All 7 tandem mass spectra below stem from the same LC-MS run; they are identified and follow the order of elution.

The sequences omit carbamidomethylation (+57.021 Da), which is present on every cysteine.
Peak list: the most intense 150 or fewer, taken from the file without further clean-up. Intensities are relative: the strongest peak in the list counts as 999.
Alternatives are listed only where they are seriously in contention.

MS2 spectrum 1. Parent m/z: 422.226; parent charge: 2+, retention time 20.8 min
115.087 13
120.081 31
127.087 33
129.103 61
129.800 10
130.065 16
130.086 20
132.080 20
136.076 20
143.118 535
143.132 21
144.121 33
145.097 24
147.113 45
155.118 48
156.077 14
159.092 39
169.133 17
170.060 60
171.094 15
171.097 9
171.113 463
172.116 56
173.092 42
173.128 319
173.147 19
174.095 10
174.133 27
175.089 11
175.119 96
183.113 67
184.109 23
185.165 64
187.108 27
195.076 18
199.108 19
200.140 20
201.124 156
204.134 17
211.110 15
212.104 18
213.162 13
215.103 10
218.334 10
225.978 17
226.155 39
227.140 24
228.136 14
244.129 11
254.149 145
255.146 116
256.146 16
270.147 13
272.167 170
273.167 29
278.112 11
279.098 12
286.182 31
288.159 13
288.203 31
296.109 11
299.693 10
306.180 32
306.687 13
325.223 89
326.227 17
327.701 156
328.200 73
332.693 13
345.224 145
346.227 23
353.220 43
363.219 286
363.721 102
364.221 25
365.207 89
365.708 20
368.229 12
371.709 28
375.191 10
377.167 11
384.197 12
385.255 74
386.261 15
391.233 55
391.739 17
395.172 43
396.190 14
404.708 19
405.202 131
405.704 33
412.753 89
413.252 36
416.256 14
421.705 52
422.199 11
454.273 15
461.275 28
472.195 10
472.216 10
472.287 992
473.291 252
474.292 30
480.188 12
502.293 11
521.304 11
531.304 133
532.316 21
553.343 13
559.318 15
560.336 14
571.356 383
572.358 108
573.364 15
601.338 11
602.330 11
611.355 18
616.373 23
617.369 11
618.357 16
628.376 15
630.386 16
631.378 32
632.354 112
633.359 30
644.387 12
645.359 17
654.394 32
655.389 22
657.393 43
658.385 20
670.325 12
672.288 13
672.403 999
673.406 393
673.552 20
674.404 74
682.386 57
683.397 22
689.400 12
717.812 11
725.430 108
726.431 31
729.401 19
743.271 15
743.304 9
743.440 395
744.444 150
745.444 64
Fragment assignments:
ion	m/z
y(1) +R	175.12
y(2) +L	288.20
y(3) +G	345.22
y(4) +W	531.30
y(5) +T	632.35
y(6) +P	729.40
y(6)^2	365.21
b(2) +NP	212.10
b(2)-NH3	195.08
a(2)	184.11
immonium W	159.09
y(3) M+1	346.23
y(6)^2 M+1	365.71
y(5) M+1	633.36
Sequence: NPTWGLR
Confidence in the match: 90%
Mods: none | Monoisotopic mass: 842.4399 Da | Explained intensity: 8%
Probably mixed in: VATVSLPR, charge 2, m/z 421.76; its peaks: b(2) 171.11, y(3) 385.26, y(4) 472.29, y(5) 571.36, y(6) 672.40, y(7) 743.44

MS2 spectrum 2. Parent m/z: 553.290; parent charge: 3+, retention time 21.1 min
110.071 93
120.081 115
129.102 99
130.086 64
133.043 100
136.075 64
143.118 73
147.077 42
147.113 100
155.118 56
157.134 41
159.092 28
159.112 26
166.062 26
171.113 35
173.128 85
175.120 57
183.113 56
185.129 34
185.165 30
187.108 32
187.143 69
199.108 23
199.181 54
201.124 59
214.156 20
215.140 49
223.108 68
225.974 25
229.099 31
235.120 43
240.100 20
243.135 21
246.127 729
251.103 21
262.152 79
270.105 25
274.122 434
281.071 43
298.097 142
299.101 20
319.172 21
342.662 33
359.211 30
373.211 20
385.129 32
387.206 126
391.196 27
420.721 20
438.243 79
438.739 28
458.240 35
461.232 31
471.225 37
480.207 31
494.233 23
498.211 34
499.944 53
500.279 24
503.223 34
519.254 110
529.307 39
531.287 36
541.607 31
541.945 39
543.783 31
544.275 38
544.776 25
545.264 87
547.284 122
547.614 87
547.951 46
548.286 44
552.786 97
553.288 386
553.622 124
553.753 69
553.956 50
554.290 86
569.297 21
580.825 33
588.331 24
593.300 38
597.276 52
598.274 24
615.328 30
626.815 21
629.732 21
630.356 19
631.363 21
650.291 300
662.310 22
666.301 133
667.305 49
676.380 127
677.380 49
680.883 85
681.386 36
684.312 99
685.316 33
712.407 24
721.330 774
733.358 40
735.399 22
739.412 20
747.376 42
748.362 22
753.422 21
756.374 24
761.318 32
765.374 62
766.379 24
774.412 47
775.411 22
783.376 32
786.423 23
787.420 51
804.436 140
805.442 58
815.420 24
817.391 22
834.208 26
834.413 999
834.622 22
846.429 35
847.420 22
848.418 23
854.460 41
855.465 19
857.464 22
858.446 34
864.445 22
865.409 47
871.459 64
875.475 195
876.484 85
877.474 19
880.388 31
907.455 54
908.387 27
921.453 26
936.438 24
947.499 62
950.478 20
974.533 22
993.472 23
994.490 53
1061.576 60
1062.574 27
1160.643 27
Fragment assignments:
ion	m/z
y(1) +K	147.11
y(3) +PE	373.21
y(3)^2	187.11
y(4) +R	529.31
y(5) +F	676.38
y(6) +Q	804.44
y(7) +A	875.48
y(7)^2	438.24
y(8) +V	974.53
y(9) +S	1061.58
y(9)^2	531.29
y(10) +V	1160.64
y(10)^2	580.83
y(12)^2 +SI	680.88
y(13)^3 +H	499.94
b(2) +CH	298.10
b(3) +S	385.13
b(4) +I	498.21
b(5) +V	597.28
b(6) +S	684.31
b(6)^2	342.66
b(7) +V	783.38
b(13)^2	756.37
y(1)-H2O	129.10
y(1)-NH3	130.09
y(6)-H2O	786.42
y(6)-NH3	787.42
y(7)-H2O	857.46
y(7)-NH3	858.45
b(4)-H2O	480.21
b(6)-H2O	666.30
b(7)-H2O	765.37
b(13)-H2O^2	747.38
a(1)	133.04
a(2)	270.11
prec-H2O^3	547.28
prec^3	553.29
immonium H	110.07
immonium F	120.08
b(2) M+1	299.10
y(13)^3 M+1	500.28
prec-H2O^3 M+1	547.61
prec-H2O^3 M+2	547.95
prec-H2O^3 M+3	548.29
prec^3 M+1	553.62
prec^3 M+2	553.96
prec^3 M+3	554.29
b(5) M+1	598.27
b(6)-H2O M+1	667.31
y(5) M+1	677.38
y(12)^2 M+1	681.39
b(6) M+1	685.32
b(7)-H2O M+1	766.38
y(6) M+1	805.44
y(7) M+1	876.48
y(9) M+1	1062.57
Sequence: CHSIVSVAQFRPEK
Confidence in the match: 99%
Mods: only the fixed ones | Monoisotopic mass: 1656.8406 Da | Explained intensity: 36% | Species: Scophthalmus maximus

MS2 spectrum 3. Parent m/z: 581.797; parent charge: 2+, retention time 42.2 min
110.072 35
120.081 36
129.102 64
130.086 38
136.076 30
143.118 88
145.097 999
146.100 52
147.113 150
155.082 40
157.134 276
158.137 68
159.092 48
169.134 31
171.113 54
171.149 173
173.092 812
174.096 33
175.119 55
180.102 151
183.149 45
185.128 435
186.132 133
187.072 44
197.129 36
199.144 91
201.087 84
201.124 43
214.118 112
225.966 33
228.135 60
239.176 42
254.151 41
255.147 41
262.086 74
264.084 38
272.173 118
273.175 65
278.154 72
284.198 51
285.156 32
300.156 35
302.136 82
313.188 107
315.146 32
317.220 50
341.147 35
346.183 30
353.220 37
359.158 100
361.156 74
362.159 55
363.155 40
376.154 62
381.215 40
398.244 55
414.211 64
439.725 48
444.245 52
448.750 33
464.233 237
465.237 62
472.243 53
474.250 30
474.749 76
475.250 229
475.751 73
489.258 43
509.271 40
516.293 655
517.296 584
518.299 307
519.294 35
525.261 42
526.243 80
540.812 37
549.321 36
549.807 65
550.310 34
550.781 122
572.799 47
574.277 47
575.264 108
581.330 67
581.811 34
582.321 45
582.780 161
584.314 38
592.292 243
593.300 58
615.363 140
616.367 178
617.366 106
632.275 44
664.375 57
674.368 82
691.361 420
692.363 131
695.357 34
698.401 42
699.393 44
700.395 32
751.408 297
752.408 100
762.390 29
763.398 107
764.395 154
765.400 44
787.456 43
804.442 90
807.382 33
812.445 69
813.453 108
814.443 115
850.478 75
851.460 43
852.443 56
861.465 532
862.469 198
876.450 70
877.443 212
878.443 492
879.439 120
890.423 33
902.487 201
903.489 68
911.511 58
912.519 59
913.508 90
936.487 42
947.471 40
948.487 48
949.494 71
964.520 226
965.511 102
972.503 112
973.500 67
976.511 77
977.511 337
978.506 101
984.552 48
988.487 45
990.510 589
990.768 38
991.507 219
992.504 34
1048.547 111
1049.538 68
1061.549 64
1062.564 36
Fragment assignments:
ion	m/z
y(1) +K	147.11
y(2) +M	278.15
y(3) +W	464.23
y(4) +Q	592.29
y(5) +V	691.36
y(5)^2	346.18
y(6) +I	804.44
y(7) +G	861.47
y(8) +E	990.51
y(9) +A	1061.55
b(2) +TA	173.09
b(3) +E	302.14
b(4) +G	359.16
b(5) +I	472.24
y(1)-H2O	129.10
y(1)-NH3	130.09
y(4)-NH3	575.26
y(8)-H2O	972.50
b(2)-H2O	155.08
b(4)-H2O	341.15
a(2)	145.10
a(5)	444.25
prec-H2O^2	572.80
int EGI	300.16
int GIVQ	398.24
immonium W	159.09
a(2) M+1	146.10
b(2) M+1	174.10
y(3) M+1	465.24
y(4) M+1	593.30
y(5) M+1	692.36
y(7) M+1	862.47
y(8)-H2O M+1	973.50
y(8) M+1	991.51
y(8) M+2	992.50
Sequence: TAEGIVQWMK
Confidence in the match: 99%
Mods: none | Monoisotopic mass: 1161.5852 Da | Explained intensity: 35%
Probably mixed in: VVNVSSFVGVR, charge 2, m/z 581.83; its peaks: y(1) 175.12, b(2) 199.14, b(3) 313.19, y(6) 664.38, y(7) 751.41, y(8) 850.48, y(9) 964.52

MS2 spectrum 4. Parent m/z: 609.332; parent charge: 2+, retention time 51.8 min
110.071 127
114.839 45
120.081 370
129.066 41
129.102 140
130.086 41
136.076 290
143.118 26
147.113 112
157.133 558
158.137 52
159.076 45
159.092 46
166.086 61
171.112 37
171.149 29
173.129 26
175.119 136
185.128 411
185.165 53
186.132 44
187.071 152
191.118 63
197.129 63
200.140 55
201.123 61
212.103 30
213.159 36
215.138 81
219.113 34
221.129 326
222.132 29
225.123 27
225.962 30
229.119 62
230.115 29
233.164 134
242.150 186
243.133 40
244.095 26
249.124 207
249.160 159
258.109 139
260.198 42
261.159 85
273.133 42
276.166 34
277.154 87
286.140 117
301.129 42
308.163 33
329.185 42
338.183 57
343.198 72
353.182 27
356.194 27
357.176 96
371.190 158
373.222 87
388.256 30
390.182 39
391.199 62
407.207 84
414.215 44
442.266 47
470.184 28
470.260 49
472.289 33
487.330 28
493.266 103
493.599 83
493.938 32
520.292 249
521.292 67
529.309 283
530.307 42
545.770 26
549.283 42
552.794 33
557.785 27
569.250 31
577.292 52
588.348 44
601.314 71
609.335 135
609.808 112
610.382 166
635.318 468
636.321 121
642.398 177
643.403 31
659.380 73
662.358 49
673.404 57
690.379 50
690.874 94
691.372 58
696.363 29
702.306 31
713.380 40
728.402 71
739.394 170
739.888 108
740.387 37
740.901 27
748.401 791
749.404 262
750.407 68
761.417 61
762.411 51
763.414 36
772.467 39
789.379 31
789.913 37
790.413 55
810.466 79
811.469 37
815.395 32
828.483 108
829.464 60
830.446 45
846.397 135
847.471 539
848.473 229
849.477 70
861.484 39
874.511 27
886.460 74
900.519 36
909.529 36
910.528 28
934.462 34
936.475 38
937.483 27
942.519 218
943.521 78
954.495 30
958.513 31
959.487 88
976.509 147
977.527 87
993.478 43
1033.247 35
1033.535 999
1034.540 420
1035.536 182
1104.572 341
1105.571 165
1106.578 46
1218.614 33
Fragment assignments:
ion	m/z
y(1) +R	175.12
y(2) +T	276.17
y(3) +M	407.21
y(4) +I	520.29
y(5) +D	635.32
y(6) +L	748.40
y(7) +V	847.47
y(8) +E	976.51
y(9) +G	1033.54
y(10) +A	1104.57
y(10)^2	552.79
b(2) +LA	185.13
b(3) +G	242.15
b(4) +E	371.19
b(5) +V	470.26
y(3)-NH3	390.18
y(7)-H2O	829.46
y(7)-NH3	830.45
y(8)-NH3	959.49
b(4)-H2O	353.18
a(2)	157.13
a(4)	343.20
a(5)	442.27
prec^2	609.34
int AG	129.07
int GE-CO	159.08
int VL-CO	185.17
int GE	187.07
int EV-CO	201.12
int VL	213.16
int EV	229.12
int AGE	258.11
int GEV	286.14
int AGEV	357.18
a(2) M+1	158.14
b(2) M+1	186.13
y(4) M+1	521.29
y(5) M+1	636.32
y(6) M+1	749.40
y(6) M+2	750.41
y(7) M+1	848.47
y(7) M+2	849.48
y(9) M+1	1034.54
y(9) M+2	1035.54
y(10) M+1	1105.57
y(10) M+2	1106.58
Sequence: LAGEVLDIMTR
Confidence in the match: 99%
Mods: none | Monoisotopic mass: 1216.6486 Da | Explained intensity: 53% | Species: Scophthalmus maximus

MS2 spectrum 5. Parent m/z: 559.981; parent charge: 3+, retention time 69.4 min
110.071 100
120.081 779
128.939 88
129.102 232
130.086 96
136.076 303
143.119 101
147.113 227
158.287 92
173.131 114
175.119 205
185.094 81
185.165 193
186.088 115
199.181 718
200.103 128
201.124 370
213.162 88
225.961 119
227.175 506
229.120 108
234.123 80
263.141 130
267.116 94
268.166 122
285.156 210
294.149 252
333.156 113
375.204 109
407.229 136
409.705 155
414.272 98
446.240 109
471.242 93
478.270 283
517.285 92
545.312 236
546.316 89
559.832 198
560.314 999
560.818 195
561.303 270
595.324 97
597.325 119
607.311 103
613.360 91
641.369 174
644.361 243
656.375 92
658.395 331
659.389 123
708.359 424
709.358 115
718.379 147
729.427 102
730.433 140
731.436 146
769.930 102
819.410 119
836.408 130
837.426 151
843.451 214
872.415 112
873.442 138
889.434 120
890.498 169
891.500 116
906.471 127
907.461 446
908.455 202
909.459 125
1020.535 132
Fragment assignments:
ion	m/z
y(1) +K	147.11
y(2) +M(ox)	294.15
y(3) +L	407.23
y(4) +A	478.27
y(5) +E	607.31
y(6) +T	708.36
y(7) +Q	836.41
y(8) +A	907.46
y(9) +L	1020.54
b(2) +IL	227.18
b(6)	658.40
y(1)-H2O	129.10
y(1)-NH3	130.09
y(4)-CH4SO	414.27
y(6)-CH4SO	644.36
y(7)-H2O^2	409.71
y(8)-CH4SO	843.45
y(8)-H2O	889.43
b(6)-NH3	641.37
a(2)	199.18
int LV-CO	185.17
int AN	186.09
int AQ	200.10
int LV	213.16
int VAN	285.16
int ANF	333.16
int NFL	375.20
int ANFL	446.24
immonium F	120.08
y(6) M+1	709.36
Sequence: ILVANFLAQTEALM(ox)K
Confidence in the match: 99%
Mods: oxidation on M14 | Monoisotopic mass: 1676.9171 Da | Explained intensity: 51%

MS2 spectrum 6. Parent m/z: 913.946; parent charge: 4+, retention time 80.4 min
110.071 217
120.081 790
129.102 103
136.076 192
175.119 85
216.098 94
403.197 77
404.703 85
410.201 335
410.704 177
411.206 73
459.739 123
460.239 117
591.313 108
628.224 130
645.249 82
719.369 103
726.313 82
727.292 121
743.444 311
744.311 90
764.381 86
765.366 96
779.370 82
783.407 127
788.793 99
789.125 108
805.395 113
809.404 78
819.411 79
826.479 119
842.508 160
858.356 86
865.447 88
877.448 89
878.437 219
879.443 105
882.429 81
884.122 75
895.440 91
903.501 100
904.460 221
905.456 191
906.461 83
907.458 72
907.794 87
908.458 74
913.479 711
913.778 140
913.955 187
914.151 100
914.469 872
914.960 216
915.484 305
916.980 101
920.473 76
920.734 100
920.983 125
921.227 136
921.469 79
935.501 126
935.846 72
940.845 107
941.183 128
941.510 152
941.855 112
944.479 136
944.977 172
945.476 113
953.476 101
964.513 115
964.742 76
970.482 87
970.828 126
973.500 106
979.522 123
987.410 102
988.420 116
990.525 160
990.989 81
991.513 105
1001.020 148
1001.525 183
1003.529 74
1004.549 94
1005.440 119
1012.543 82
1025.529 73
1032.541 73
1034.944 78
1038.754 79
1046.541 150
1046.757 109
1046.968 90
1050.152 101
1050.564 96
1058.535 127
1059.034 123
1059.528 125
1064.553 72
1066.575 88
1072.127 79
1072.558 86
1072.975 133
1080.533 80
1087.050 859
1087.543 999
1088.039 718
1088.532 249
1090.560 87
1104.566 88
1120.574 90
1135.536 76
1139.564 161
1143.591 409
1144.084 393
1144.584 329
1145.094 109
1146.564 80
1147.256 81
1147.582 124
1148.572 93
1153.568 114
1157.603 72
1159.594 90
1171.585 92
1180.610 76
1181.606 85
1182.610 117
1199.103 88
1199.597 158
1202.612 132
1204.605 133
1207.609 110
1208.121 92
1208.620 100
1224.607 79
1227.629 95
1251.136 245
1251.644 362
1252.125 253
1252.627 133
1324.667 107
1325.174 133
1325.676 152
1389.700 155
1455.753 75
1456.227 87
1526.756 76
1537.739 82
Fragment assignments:
ion	m/z
y(1) +R	175.12
y(6)	719.37
y(7) +Y	882.43
y(8) +A	953.48
y(9) +W	1139.56
y(11) +HL	1389.70
y(12) +H	1526.76
y(15)^2 +YVV	944.48
y(16)^2 +L	1001.02
y(17)^2 +D	1058.54
y(18)^2 +G	1087.05
y(19)^2 +I	1143.59
y(20)^2 +Q	1207.61
y(21)^2 +S	1251.14
y(22)^2 +F	1324.67
y(25)^3 +GGF	970.48
b(6)	645.25
b(7) +V	744.31
b(9) +GG	858.36
b(10) +F	1005.44
y(20)-NH3^2	1199.10
b(6)-NH3	628.22
b(7)-H2O	726.31
b(7)-NH3	727.29
b(10)-H2O	987.41
b(10)-NH3	988.42
a(2)	216.10
immonium H	110.07
immonium F	120.08
immonium Y	136.08
y(15)^2 M+1	944.98
y(15)^2 M+2	945.48
y(16)^2 M+1	1001.53
y(17)^2 M+1	1059.03
y(17)^2 M+2	1059.53
y(18)^2 M+1	1087.54
y(18)^2 M+2	1088.04
y(18)^2 M+3	1088.53
y(19)^2 M+1	1144.08
y(19)^2 M+2	1144.58
y(19)^2 M+3	1145.09
y(20)-NH3^2 M+1	1199.60
y(20)^2 M+1	1208.12
y(20)^2 M+2	1208.62
y(21)^2 M+1	1251.64
y(22)^2 M+1	1325.17
y(22)^2 M+2	1325.68
Sequence: QDNSEAVGGFFSQIGDLYVVHHLWAYESLQSR
Confidence in the match: 99%
Mods: none | Monoisotopic mass: 3651.7383 Da | Explained intensity: 43%

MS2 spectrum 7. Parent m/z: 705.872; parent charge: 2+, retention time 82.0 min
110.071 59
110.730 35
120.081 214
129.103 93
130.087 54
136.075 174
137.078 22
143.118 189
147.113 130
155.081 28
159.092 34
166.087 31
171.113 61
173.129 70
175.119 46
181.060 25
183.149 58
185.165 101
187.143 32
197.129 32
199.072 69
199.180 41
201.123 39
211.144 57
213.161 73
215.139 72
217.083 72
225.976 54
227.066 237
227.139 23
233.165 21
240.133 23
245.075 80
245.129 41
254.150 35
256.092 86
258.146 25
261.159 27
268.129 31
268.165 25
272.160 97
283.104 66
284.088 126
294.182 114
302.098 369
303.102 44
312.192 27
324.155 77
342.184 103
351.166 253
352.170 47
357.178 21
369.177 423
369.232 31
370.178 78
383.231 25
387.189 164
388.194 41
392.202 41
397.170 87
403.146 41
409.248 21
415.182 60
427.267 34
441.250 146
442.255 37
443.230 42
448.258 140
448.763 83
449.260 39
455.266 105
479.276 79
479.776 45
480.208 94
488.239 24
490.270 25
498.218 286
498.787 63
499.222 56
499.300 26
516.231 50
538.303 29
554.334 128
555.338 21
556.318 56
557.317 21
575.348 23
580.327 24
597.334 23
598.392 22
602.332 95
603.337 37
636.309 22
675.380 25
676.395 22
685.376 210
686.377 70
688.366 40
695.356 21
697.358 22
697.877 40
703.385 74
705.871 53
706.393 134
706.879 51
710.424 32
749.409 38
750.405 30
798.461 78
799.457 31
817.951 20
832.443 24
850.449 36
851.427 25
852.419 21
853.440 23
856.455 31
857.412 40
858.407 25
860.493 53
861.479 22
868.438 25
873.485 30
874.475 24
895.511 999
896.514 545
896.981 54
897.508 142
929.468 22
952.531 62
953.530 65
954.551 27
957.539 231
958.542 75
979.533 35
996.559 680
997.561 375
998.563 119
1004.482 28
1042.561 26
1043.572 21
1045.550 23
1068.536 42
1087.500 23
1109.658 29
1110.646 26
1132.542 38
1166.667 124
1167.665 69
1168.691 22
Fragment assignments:
ion	m/z
y(1) +K	147.11
y(2) +F	294.18
y(3) +F	441.25
y(4) +L	554.33
y(5) +M	685.38
y(6) +I	798.46
y(7) +P	895.51
y(7)^2	448.26
y(8) +T	996.56
y(8)^2	498.79
y(10) +GI	1166.67
b(2) +ED	245.08
b(3) +G	302.10
b(4) +I	415.18
b(5) +T	516.23
b(8) +PIM	857.41
y(1)-H2O	129.10
y(1)-NH3	130.09
y(8)-NH3	979.53
y(8)-NH3^2	490.27
b(2)-H2O	227.07
b(3)-H2O	284.09
b(4)-H2O	397.17
b(5)-H2O	498.22
a(2)	217.08
a(4)	387.19
a(5)	488.24
prec-NH3^2	697.36
prec^2	705.87
int GI-CO	143.12
int GI	171.11
int PI-CO	183.15
int IT-CO	187.14
int IT-H2O	197.13
int PI	211.14
int IT	215.14
int LF-CO	233.17
int GIT-H2O	254.15
int LF	261.16
int GIT	272.16
int ITP	312.19
int PIM	342.18
int MLF	392.20
int TPIM	443.23
int PIML	455.27
int PIMLFF	749.41
immonium F	120.08
b(3) M+1	303.10
a(4) M+1	388.19
y(3) M+1	442.26
y(7)^2 M+1	448.76
y(7)^2 M+2	449.26
b(5)-H2O M+1	499.22
y(4) M+1	555.34
y(5) M+1	686.38
int PIMLFF M+1	750.41
y(6) M+1	799.46
y(7) M+1	896.51
y(8) M+1	997.56
y(8) M+2	998.56
y(10) M+1	1167.67
Sequence: EDGITPIMLFFK
Confidence in the match: 99%
Mods: none | Monoisotopic mass: 1409.7265 Da | Explained intensity: 62%
Probably mixed in: QGILLGQYLGAFSLM(ox)DTFK, charge 3, m/z 706.70; its peaks: b(7) 710.42, b(8) 873.49, y(8) 1004.48, y(10) 1132.54

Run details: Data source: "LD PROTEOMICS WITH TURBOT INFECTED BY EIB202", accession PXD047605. Sample from Scophthalmus maximus. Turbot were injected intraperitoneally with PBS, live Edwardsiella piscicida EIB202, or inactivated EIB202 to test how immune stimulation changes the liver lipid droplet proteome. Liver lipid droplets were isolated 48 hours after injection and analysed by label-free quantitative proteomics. Sample conditions: material: liver lipid droplets; time: 48 hours post-injection; treatment: PBS injection (control). The digest was prepared with trypsin. For these measurements the instrument was Q Exactive HF and fragmentation was done by HCD.